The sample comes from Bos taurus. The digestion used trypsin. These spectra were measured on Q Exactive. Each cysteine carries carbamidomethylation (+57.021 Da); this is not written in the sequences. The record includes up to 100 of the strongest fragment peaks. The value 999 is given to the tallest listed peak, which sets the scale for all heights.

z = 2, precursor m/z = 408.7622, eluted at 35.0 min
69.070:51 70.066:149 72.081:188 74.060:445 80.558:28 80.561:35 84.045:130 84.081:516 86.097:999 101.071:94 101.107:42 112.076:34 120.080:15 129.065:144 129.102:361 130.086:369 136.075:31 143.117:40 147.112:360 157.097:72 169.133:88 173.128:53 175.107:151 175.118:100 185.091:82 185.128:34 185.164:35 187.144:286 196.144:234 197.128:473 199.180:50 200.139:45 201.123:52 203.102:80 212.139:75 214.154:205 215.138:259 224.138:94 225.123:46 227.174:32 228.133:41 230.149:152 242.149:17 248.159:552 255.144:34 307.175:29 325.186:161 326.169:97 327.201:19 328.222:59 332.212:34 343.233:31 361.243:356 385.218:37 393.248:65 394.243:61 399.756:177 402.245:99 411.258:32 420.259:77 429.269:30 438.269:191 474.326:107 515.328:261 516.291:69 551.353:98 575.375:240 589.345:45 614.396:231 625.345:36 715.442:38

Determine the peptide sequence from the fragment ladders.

Taking the precursor at m/z 408.7622 with its charge of 2+, we get a neutral mass of 815.510 Da.

y ladder as read from the C-terminus, with water plus a proton (19.018) as the base:
y1 147.112: +128.094 = K
y2 248.159: +101.047 = T
y3 361.243: +113.084 = L/I
y4 474.326: +113.083 = L/I
y5 575.375: +101.049 = T
Interval from the last y ion to the full peptide (MH+): 241.14 = a gap, perhaps L/I + Q

Partial sequence: {241.14}TLLTK. Each L may be isoleucine.

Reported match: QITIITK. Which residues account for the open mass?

The gap of 241.14 is QI, calculated 241.143.
Peptide mass: 815.512 Da (calculated).

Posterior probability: 0.99
Peak labels:
m/z 147.11: y1
m/z 248.16: y2
m/z 361.24: y3
m/z 474.33: y4
m/z 575.38: y5
m/z 242.15: b2
m/z 129.10: y1-18
m/z 130.09: y1-17
m/z 230.15: y2-18
m/z 343.23: y3-18
m/z 224.14: b2-18
m/z 225.12: b2-17
m/z 325.19: b3-18
m/z 326.17: b3-17
m/z 438.27: b4-18
m/z 551.35: b5-18
m/z 101.07: a1
m/z 214.15: a2
m/z 399.76: precursor-18(2+)
m/z 187.14: internal-IT-28
m/z 197.13: internal-IT-18
m/z 199.18: internal-II-28
m/z 215.14: internal-IT
m/z 227.17: internal-II
m/z 328.22: internal-ITI
m/z 429.27: internal-TIIT
m/z 74.06: imm. T
m/z 84.05: imm. Q-17
m/z 84.08: imm. K-17
m/z 86.10: imm. L/I
m/z 101.11: imm. K